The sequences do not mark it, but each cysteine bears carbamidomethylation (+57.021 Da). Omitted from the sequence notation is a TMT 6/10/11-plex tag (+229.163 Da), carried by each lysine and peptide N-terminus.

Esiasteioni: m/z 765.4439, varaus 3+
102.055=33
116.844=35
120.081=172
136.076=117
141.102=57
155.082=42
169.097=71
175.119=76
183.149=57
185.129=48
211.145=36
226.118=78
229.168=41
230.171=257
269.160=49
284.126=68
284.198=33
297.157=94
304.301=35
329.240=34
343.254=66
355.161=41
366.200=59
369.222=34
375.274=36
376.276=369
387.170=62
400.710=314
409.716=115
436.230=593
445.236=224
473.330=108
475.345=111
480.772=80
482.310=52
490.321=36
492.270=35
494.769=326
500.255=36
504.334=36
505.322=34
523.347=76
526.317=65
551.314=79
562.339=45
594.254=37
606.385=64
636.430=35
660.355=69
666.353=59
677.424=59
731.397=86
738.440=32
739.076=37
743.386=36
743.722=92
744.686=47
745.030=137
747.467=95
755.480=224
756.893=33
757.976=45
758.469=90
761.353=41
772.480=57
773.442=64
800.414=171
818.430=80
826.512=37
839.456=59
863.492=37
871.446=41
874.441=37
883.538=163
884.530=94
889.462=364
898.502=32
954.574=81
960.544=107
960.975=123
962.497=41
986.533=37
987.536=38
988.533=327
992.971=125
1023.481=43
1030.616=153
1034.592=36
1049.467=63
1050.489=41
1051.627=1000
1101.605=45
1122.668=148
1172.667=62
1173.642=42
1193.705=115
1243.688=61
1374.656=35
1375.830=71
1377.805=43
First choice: DFPAASAVIAAPAGAPLLAVSR
Chance of being right: 99%
Runners-up: -
Modified residues: only the fixed ones; Formula: C102[13C]4H173N26[15N]O29; Theoretical neutral mass: 2293.2997 Da; Error: +4.4 ppm; Share of listed intensity explained: 41%; Cleavages seen: 14 of 21; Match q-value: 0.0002; Measured neutral mass: 2293.310 Da; Order not fixed by the main ion series: D1-F2, P3-A4, P16-S21
Ions assigned:
ion	m/z
immonium F	120.081
y1	175.119
int(PAG)	226.118
intact tag	230.171
int(AVI)	284.198
int(APAG)	297.157
b2	492.270
y11 2+	526.317
b4	660.355
b5	731.397
y7	755.480
b6-H2O	800.414
b6	818.430
y8	826.512
b7-H2O	871.446
y9	883.538
b7	889.462
y10	954.574
a8	960.544
b8	988.533
y11-NH3	1034.592
y11	1051.627
b9	1101.605
y12	1122.668
b10	1172.667
y13	1193.705
b11	1243.688

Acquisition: Species sampled: Rattus norvegicus. Sample details: material: adenohypophysis; multiplexed conditions: negative control and GnRH (gonadorelin) treated. Cleaved with trypsin. The mass spectrometer used was Q Exactive HF, with HCD as the fragmentation method.